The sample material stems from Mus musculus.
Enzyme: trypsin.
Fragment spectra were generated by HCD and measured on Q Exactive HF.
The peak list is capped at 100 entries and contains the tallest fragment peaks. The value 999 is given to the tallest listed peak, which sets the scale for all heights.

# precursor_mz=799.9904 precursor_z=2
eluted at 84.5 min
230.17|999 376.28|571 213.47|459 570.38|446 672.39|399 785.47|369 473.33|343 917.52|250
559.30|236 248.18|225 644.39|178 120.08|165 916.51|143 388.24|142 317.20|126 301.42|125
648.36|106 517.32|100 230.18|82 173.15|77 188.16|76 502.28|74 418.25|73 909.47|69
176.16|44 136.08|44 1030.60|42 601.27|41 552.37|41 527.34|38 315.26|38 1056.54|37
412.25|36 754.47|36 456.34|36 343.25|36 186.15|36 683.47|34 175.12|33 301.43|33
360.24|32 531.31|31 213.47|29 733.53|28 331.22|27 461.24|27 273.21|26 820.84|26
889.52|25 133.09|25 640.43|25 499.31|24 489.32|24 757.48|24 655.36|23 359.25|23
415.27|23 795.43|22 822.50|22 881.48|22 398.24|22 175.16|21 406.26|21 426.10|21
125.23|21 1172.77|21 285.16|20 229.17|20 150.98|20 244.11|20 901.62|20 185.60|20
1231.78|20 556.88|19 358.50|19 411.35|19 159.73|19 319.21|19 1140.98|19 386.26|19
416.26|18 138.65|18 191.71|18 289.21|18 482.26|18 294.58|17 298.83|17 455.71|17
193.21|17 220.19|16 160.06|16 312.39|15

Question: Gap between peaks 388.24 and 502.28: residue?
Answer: A difference of 114.04 is observed; it matches asparagine (N), residue mass 114.04.

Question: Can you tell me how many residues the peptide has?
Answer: Peptide length = 11 residues.

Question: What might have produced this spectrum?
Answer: (tmt)-SANGLLMLPPK(tmt)
Conf.: 0.99

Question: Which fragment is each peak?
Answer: 230.17: tag ion, 285.16: int(NGL), 289.21: a1+, 317.20: b1+, 359.25: y1-NH3+, 360.24: a2+, 376.28: y1+, 388.24: b2+, 398.24: int(NGLL), 473.33: y2+, 502.28: b3+, 531.31: a4+, 552.37: y3-H2O+, 559.30: b4+, 570.38: y3+, 644.39: a5+, 655.36: b5-NH3+, 672.39: b5+, 683.47: y4+, 757.48: a6+, 785.47: b6+, 916.51: b7+